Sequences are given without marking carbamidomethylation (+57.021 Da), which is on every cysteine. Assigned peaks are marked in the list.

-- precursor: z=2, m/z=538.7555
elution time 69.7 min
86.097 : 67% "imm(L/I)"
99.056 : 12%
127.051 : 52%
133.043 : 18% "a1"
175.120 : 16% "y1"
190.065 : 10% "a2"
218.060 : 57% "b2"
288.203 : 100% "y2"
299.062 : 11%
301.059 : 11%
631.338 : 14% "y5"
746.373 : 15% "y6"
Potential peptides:
1. CGIDIDDLR, probability 99%
Mods: only the fixed ones
Share of listed intensity explained: 78%
Cleavages seen: 5 of 8
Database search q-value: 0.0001

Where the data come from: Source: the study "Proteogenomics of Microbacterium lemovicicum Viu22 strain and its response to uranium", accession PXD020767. The sample derives from Microbacterium sp. LEw-1055. The sample: strain: Viu22. The enzyme used for digestion was trypsin. Acquisition instrument: Q Exactive HF.